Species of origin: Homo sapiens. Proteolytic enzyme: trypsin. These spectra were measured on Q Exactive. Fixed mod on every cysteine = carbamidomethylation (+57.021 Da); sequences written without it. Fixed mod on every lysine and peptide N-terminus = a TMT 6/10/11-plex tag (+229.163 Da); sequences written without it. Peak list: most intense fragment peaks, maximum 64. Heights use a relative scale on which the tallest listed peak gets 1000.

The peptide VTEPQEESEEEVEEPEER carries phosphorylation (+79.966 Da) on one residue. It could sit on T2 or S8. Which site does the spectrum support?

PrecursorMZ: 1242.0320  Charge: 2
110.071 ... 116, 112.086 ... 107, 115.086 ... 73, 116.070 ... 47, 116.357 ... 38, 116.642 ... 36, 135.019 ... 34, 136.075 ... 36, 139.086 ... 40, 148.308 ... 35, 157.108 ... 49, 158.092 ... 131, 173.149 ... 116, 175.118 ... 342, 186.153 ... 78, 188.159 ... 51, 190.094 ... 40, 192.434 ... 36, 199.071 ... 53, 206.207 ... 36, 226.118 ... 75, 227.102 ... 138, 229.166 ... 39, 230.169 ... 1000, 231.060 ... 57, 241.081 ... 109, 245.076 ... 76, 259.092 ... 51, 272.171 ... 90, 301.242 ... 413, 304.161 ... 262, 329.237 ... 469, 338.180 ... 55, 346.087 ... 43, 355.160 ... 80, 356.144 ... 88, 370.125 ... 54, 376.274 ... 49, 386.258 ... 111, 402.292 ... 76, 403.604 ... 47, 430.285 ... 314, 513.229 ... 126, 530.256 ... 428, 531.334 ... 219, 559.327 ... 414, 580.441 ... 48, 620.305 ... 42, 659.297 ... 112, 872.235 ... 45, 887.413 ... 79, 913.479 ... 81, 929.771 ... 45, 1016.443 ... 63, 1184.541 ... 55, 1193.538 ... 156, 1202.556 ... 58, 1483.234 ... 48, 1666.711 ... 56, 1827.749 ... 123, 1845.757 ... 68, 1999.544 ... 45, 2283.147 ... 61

A modification at S8 accounts for b2 at 430.285, b3 at 559.327 and b6 at 913.479, whereas one at T2 does not. VTEPQEES[Phospho]EEEVEEPEER, modified at S8.

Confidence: 0.99
Assignments:
175.12,y1
304.16,y2
530.26,y4
659.30,y5
887.41,y7
1016.44,y8
329.24,b1
430.29,b2
559.33,b3
913.48,b6
157.11,y1-H2O
158.09,y1-NH3
513.23,y4-NH3
301.24,a1
402.29,a2
531.33,a3
226.12,PQ internal
227.10,EP internal
241.08,EE-H2O internal
259.09,EE internal
355.16,EPQ internal
356.14,EEP internal
112.09,Imm-R-NH3
230.17,intact tag